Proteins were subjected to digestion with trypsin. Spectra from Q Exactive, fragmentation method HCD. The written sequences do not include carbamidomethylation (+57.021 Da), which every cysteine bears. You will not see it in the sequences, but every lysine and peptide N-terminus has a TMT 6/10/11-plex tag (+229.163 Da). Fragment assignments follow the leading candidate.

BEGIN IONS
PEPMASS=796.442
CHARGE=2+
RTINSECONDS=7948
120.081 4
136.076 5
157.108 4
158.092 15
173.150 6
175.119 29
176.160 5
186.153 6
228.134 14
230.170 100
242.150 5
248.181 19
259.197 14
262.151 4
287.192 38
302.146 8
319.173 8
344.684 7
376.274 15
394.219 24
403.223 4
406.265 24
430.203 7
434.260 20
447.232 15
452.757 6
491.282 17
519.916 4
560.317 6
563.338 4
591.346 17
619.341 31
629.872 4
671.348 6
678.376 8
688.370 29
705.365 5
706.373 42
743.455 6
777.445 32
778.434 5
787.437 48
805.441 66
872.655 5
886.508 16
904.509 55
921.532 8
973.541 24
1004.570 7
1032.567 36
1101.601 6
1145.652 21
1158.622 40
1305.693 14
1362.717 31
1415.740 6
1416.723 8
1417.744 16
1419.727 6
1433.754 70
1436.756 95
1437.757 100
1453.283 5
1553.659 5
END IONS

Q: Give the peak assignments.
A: y1 +R = 175.119 | y2 +S = 262.151 | y3 +G = 319.173 | y4 +Q = 447.232 | y5 +L = 560.317 | y6 +Q = 688.370 | y7 +V = 787.437 | y8 +V = 886.508 | y9 +S = 973.541 | y10 +Q = 1101.601 | y11 +G = 1158.622 | y12 +F = 1305.693 | b1 +G = 287.192 | b2 +F = 434.260 | b3 +G = 491.282 | b4 +Q = 619.341 | b5 +S = 706.373 | b6 +V = 805.441 | b7 +V = 904.509 | b8 +Q = 1032.567 | b9 +L = 1145.652 | y1-H2O = 157.108 | y1-NH3 = 158.092 | y3-NH3 = 302.146 | y4-NH3 = 430.203 | y6-NH3 = 671.348 | a1 = 259.197 | a2 = 406.265 | a4 = 591.346 | a5 = 678.376 | a6 = 777.445 | a8 = 1004.570 | VQ internal = 228.134 | QL internal = 242.150 | imm(F) = 120.081 | intact tag = 230.170

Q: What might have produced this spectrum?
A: GFGQSVVQLQGSR
Reliability: near certain, 99%

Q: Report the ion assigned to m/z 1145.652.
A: m/z 1145.652 is labelled b9, which refers to the first 9 residues (GFGQSVVQL), charge 1+.